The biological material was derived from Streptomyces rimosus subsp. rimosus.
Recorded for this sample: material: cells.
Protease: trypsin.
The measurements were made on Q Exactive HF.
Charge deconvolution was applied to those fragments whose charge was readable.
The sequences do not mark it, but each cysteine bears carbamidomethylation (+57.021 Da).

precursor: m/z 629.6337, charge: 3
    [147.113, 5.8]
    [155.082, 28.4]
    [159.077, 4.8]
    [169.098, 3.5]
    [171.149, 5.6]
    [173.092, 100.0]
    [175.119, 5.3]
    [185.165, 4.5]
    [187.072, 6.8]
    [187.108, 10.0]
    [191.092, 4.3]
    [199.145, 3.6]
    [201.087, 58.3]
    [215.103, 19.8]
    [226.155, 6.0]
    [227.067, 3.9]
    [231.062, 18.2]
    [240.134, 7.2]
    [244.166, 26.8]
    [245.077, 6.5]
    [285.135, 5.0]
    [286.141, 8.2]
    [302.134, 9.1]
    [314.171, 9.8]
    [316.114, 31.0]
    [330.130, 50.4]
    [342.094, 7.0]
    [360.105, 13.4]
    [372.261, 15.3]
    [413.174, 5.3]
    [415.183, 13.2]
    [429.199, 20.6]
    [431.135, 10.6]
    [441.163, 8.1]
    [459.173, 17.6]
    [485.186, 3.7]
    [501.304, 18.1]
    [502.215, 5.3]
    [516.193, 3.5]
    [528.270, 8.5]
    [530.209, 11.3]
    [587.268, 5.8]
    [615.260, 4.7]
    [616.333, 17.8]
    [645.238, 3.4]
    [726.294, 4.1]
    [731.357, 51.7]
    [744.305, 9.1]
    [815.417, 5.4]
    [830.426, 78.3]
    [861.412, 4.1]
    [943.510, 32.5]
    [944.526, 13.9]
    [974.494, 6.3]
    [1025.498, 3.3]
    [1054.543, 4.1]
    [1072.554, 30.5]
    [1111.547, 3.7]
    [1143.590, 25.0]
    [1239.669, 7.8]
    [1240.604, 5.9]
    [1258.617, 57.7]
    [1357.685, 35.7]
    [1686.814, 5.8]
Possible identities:
1. AEDDVVDAEIVDDEKPK [secure]
Mods: none
Calculated mass: 1885.8793 Da
Explained intensity: 85%
Cleavages seen: 14 of 16
From protein: Chaperone protein DnaK (dnaK1, A0ABY3Z805)
Location: 597-613
Organism: Streptomyces rimosus
Precursor neutral mass: 1885.879 Da
What each peak is:
mz,ion
147.113,y1
244.166,y2
372.261,y3
501.304,y4
616.333,y5
731.357,y6
830.426,y7
943.510,y8
1072.554,y9
1143.590,y10
1258.617,y11
1357.685,y12
1686.814,y15
201.087,b2
316.114,b3
530.209,b5
744.305,b7
226.155,y2-H2O
1054.543,y9-H2O
528.270,y9-NH3²⁺
1240.604,y11-H2O
726.294,b7-H2O
173.092,a2
502.215,a5
159.077,int. DA-CO
171.149,int. VV-CO
187.072,int. DA
187.108,int. DV-CO
199.145,int. VV
215.103,int. DV
227.067,int. ED-H2O
231.062,int. DD
245.077,int. ED
286.141,int. VDA
314.171,int. DVV
330.130,int. DDV
342.094,int. EDD-H2O
360.105,int. EDD
415.183,int. VDAE
429.199,int. DDVV
459.173,int. EDDV